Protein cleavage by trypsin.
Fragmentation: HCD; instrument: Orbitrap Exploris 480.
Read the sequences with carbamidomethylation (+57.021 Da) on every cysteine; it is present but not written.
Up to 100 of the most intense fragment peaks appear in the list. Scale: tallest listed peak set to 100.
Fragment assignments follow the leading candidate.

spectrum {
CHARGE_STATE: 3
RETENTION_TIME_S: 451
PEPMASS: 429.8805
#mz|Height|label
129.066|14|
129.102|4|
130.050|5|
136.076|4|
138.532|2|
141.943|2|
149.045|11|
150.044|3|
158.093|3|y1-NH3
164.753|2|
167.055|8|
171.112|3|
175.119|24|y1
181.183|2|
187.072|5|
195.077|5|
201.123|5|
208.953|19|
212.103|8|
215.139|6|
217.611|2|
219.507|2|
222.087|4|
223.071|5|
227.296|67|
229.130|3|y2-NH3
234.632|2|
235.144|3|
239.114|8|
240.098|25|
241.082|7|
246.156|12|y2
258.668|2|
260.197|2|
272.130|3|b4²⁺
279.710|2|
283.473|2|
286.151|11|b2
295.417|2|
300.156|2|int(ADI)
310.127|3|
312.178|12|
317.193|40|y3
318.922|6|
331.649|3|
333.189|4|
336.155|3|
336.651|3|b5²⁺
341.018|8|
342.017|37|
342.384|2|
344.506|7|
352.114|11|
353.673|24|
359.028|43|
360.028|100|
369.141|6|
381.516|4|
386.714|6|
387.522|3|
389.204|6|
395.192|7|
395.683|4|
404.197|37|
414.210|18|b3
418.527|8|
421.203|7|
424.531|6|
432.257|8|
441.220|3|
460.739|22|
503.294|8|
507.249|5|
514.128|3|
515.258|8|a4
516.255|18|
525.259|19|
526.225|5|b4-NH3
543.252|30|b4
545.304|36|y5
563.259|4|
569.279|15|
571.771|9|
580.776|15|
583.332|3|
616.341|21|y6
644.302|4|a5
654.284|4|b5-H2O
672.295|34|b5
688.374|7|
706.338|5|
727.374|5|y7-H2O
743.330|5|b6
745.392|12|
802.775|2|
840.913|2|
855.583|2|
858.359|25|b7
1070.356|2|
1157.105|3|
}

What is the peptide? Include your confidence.
* REQEEADIAAR (99%)
Probably mixed in: LGGQAVGTR [z=2] - b2 171.112, y3 333.189, y4 432.257, y5 503.294, y7 688.374, y8 745.392